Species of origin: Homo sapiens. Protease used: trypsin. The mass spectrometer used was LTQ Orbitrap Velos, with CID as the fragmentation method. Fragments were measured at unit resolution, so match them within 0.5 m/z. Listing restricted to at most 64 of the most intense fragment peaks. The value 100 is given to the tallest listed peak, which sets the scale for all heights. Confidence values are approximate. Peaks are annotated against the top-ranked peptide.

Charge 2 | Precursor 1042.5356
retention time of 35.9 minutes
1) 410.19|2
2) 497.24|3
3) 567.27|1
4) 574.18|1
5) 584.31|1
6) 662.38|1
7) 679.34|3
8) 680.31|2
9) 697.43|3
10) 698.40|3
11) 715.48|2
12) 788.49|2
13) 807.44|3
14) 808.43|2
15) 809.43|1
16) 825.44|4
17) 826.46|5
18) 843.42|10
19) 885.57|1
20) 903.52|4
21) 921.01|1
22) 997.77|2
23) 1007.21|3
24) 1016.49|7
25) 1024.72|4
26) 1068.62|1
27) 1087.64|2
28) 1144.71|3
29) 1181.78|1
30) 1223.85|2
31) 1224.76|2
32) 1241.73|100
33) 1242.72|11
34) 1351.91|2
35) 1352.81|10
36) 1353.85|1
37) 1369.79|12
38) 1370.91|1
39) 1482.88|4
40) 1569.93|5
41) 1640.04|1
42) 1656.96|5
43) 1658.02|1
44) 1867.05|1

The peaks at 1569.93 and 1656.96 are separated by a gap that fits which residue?
The gap equals 87.03 and corresponds to serine (S), which has a residue mass of 87.03.

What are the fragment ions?
788.49: y(7), 903.52: y(8), 1016.49: y(9), 1087.64: y(10), 1144.71: y(11), 1241.73: y(12), 1369.79: y(13), 1569.93: y(15), 1656.96: y(16), 715.48: b(7), 843.42: b(8), 997.77: b(10), 1068.62: b(11), 1181.78: b(12), 1867.05: b(18), 1351.91: y(13)-H2O, 1352.81: y(13)-NH3, 497.24: b(5)-H2O, 697.43: b(7)-H2O, 825.44: b(8)-H2O, 826.46: b(8)-NH3, 1242.72: y(12)+i, 1353.85: y(13)-NH3+i, 1370.91: y(13)+i, 1658.02: y(16)+i

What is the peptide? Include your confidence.
  ENALSSLQPGALDDVENLAK (confidence 99%)

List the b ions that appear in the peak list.
b7, b8, b10, b11, b12 and b18.

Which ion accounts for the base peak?
What appears at m/z 1241.73 is y(12), namely the last 12 residues (PGALDDVENLAK), charge 1+.

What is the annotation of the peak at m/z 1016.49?
m/z 1016.49 is due to y(9), that is, the last 9 residues (LDDVENLAK), charge 1+.